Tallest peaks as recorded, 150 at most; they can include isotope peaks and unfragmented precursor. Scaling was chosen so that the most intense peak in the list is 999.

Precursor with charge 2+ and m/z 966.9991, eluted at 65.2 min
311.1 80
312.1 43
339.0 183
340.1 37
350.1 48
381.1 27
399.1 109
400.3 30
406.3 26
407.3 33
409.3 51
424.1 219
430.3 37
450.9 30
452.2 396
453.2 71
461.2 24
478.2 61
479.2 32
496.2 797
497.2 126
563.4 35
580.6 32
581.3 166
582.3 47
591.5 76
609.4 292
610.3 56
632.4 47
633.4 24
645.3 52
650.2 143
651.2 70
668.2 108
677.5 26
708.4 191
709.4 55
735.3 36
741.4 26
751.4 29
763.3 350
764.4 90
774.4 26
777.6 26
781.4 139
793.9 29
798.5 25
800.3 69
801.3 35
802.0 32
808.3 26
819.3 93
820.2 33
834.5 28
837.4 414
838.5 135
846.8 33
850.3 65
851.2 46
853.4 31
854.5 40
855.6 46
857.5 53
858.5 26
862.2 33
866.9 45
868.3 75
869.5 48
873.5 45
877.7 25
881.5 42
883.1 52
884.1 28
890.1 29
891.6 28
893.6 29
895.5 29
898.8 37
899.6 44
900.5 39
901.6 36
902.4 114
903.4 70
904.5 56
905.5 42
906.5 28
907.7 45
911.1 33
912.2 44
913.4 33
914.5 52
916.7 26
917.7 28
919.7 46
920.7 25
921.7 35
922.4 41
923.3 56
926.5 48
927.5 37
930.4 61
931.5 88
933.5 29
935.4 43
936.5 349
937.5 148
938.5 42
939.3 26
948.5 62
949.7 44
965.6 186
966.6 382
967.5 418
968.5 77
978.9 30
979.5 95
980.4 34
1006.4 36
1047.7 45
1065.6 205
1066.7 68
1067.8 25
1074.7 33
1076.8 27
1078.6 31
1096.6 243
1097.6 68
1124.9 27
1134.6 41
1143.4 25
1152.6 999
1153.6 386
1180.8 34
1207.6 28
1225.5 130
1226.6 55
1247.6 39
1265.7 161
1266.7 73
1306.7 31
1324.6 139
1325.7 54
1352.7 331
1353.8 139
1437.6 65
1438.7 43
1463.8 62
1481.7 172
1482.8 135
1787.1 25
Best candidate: (pyro)-QNLIESISEVEVLPHDK
Assignment confidence: 99%
Modifications: cyclisation to pyroglutamate on the N-terminus; Molecular formula: C85H137N21O30; Monoisotopic mass: 1931.9840 Da; Mass error: -0.2 ppm; Matched intensity: 62%; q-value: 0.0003; From protein: Protein phosphatase 1 regulatory subunit SDS22 (SDS22, P36047); Location: 75-91; Neutral mass: 1931.984 Da; Residues the ladder does not order: Q1-L3, H15-K17
Ions assigned:
  399.1 y3
  496.2 y4
  609.4 y5
  708.4 y6
  837.4 y7
  936.5 y8
  1065.6 y9
  1152.6 y10
  1265.7 y11
  1352.7 y12
  1481.7 y13
  339.0 b3
  452.2 b4
  581.3 b5
  668.2 b6
  781.4 b7
  1096.6 b10
  1225.5 b11
  1324.6 b12
  381.1 y3-H2O
  1134.6 y10-H2O
  1463.8 y13-H2O
  563.4 b5-H2O
  650.2 b6-H2O
  763.3 b7-H2O
  850.3 b8-H2O
  979.5 b9-H2O
  1078.6 b10-H2O
  1207.6 b11-H2O
  1306.7 b12-H2O
  311.1 a3
  424.1 a4
  400.3 y3 13C
  453.2 b4 13C
  497.2 y4 13C
  582.3 b5 13C
  610.3 y5 13C
  709.4 y6 13C
  838.5 y7 13C
  937.5 y8 13C
  1066.7 y9 13C
  1097.6 b10 13C
  1153.6 y10 13C
  1226.6 b11 13C
  1266.7 y11 13C
  1325.7 b12 13C
  1353.8 y12 13C
  1482.8 y13 13C

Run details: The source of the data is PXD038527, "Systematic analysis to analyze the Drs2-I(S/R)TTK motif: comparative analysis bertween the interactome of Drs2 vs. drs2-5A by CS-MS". organism=Saccharomyces cerevisiae. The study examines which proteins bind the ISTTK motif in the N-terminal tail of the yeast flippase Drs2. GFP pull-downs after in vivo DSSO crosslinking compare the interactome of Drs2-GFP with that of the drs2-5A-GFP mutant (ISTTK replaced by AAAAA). Sample conditions: material: cells; treatment: DSSO crosslinking 2.5 mM; extract: GFP-Trap pull-down. Digestion protease: trypsin. Precursors were fragmented using CID; instrument: LTQ Orbitrap Velos. Fragment m/z values are accurate only to about 0.5.